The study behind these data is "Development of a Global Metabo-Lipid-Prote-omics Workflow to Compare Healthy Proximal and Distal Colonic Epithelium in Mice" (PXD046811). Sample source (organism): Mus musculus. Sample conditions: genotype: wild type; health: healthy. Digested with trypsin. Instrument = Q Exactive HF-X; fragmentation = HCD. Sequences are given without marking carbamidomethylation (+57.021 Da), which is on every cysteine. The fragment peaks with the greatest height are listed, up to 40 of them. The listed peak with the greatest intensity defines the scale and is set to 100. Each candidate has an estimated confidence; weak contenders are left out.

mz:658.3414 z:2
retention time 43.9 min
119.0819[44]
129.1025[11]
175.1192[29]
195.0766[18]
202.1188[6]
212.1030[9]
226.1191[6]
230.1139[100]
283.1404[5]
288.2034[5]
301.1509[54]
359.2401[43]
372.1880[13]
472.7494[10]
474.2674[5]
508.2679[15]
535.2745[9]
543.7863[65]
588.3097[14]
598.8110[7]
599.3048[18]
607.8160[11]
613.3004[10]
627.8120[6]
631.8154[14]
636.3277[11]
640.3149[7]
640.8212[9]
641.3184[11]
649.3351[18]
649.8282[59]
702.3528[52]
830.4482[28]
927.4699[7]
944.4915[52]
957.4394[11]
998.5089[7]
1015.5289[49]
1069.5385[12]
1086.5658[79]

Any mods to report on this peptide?
No reportable modification.

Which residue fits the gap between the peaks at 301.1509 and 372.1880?
Gap 71.0371: alanine (A), residue mass 71.0371.

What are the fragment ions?
y1 at 175.1192 | a2 at 202.1188 | b2-H2O at 212.1030 | b2 at 230.1139 | b3-H2O at 283.1404 | y2 at 288.2034 | b3 at 301.1509 | y3 at 359.2401 | b4 at 372.1880 | y8(2+) at 472.7494 | y4 at 474.2674 | y9(2+) at 508.2679 | y10-NH3(2+) at 535.2745 | y10(2+) at 543.7863 | y5 at 588.3097 | y11-H2O(2+) at 598.8110 | y11-NH3(2+) at 599.3048 | y11(2+) at 607.8160 | prec-H2O(2+) at 649.3351 | prec-NH3(2+) at 649.8282 | y6 at 702.3528 | y7 at 830.4482 | y8-NH3 at 927.4699 | y8 at 944.4915 | b9 at 957.4394 | y9-NH3 at 998.5089 | y9 at 1015.5289 | y10-NH3 at 1069.5385 | y10 at 1086.5658

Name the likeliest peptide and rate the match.
1. TQAANKNNDALR	high